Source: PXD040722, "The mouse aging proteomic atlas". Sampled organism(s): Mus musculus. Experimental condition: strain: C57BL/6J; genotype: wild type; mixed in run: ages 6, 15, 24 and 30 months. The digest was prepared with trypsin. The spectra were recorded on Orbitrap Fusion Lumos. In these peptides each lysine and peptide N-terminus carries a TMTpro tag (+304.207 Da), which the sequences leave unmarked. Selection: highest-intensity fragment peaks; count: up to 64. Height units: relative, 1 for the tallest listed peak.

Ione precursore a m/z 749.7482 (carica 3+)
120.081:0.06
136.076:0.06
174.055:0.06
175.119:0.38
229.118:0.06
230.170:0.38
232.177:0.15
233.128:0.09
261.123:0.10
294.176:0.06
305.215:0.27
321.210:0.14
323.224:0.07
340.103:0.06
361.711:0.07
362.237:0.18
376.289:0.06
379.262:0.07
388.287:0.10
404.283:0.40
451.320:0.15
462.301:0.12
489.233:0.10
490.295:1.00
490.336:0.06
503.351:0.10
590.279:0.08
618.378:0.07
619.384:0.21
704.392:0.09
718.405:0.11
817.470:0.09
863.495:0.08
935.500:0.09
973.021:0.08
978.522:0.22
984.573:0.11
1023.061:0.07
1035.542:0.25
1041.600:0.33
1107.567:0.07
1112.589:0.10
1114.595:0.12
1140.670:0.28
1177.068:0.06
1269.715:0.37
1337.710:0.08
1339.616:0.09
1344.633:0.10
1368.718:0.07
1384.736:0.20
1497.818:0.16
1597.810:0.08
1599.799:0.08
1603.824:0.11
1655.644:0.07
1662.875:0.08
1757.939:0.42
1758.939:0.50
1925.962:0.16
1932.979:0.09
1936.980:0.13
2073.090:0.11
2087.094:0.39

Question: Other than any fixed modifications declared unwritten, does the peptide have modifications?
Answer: No, none.

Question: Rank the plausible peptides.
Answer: GQPYIDEVGTFKER [confident, 99%]

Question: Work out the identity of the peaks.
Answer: 120.081 F immonium | 136.076 Y immonium | 175.119 y1 | 229.118 internal-ID | 233.128 internal-PY-CO | 261.123 internal-PY | 305.215 tag ion | 362.237 b1 | 462.301 a2 | 489.233 internal-PYID | 490.295 b2 | 863.495 b5 | 978.522 b6 | 984.573 y5 | 1041.600 y6 | 1107.567 b7 | 1140.670 y7 | 1269.715 y8 | 1384.736 y9 | 1497.818 y10 | 1757.939 y12 | 1758.939 y12 iso1

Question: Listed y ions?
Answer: y1, y5, y6, y7, y8, y9, y10 and y12.

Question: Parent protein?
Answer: Myelin protein P0 (Mpz, A0A5F8MPM4), residues 85 to 98.

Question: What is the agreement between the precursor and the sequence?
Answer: +1.6 ppm, based on a calculated m/z of 749.7470.

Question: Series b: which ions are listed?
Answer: b1, b2, b5, b6 and b7.